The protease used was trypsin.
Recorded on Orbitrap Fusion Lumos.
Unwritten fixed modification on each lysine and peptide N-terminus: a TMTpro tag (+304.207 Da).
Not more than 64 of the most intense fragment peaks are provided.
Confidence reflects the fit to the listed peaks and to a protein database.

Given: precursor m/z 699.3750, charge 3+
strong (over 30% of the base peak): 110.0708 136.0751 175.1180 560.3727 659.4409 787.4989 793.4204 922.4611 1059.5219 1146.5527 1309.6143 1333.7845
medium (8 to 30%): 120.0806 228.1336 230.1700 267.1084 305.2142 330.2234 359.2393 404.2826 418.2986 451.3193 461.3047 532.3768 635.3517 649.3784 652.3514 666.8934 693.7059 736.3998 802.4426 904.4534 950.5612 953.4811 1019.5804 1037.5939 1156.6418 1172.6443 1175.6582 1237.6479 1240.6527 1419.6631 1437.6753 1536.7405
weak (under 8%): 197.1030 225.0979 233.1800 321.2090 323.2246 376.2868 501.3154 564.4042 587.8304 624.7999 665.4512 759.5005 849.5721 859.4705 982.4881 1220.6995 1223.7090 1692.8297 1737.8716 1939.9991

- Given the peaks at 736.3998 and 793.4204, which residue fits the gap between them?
  Gap: 57.0206 | Match: glycine (G) | Residue mass: 57.0215

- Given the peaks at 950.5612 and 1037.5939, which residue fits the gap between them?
  The spacing comes out at 87.0327. That corresponds to serine (S), residue mass 87.0320.

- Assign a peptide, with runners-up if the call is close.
  VGVVQYSHEGTFEAIR 99%

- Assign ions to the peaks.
  175.1180 (y1), 359.2393 (y3), 635.3517 (y5), 736.3998 (y6), 793.4204 (y7), 922.4611 (y8), 1059.5219 (y9), 1146.5527 (y10), 1309.6143 (y11), 1437.6753 (y12), 1536.7405 (y13), 1692.8297 (y15), 404.2826 (b1), 461.3047 (b2), 560.3727 (b3), 659.4409 (b4), 787.4989 (b5), 950.5612 (b6), 1037.5939 (b7), 587.8304 (b8++), 652.3514 (b9++), 1737.8716 (b13), 904.4534 (y8-H2O), 1419.6631 (y12-H2O), 1019.5804 (b7-H2O), 1156.6418 (b8-H2O), 376.2868 (a1), 532.3768 (a3), 759.5005 (a5), 197.1030 (int(SH-CO)), 225.0979 (int(SH)), 228.1336 (int(VQ)), 267.1084 (int(HE)), 110.0708 (imm. H), 120.0806 (imm. F), 136.0751 (imm. Y), 305.2142 (intact tag)